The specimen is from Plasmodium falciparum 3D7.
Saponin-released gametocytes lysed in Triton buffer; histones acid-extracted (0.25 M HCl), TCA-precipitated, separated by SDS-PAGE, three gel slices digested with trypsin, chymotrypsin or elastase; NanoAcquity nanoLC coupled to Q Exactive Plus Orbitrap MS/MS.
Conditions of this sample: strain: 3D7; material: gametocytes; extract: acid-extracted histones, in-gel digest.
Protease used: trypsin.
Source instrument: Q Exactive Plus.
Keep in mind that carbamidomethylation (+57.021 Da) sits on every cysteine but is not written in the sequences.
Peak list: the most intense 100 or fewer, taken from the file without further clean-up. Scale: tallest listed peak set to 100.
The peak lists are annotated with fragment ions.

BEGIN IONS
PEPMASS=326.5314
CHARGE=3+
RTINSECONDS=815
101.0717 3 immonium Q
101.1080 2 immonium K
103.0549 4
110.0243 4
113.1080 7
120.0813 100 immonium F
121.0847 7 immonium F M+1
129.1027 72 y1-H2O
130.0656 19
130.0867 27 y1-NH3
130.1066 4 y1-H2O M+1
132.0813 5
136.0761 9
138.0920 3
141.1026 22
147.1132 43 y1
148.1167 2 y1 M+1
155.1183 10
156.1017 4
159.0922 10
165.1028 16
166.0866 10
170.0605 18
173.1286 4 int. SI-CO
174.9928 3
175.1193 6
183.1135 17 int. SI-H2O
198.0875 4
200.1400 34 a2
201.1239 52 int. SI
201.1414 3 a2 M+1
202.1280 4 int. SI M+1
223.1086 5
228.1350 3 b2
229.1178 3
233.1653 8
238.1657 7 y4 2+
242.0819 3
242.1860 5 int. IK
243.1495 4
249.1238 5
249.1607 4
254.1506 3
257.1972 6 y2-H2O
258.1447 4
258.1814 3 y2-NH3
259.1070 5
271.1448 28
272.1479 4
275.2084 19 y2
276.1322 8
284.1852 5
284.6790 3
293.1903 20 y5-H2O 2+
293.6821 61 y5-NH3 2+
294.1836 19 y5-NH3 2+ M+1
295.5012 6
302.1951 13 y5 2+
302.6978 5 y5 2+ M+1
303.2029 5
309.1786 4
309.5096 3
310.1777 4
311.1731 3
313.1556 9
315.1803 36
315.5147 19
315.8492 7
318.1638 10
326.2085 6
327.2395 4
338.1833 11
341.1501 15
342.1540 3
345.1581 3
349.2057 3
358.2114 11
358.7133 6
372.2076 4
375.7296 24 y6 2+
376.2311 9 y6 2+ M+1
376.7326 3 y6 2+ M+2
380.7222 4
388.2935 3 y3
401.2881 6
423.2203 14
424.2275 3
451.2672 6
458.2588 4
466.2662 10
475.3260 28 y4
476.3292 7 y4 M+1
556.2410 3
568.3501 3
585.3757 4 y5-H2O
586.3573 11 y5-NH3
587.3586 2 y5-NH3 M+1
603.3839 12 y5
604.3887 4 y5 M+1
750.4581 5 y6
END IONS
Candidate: NLFQSIKK
Confidence: near certain, 99%
Alternative assignments: none close
Elemental formula: C45H76N12O12; Theoretical neutral mass: 976.5706 Da; Mass error: +1.8 ppm; Cleavages seen: 6 of 7; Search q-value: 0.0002; Observed mass: 976.572 Da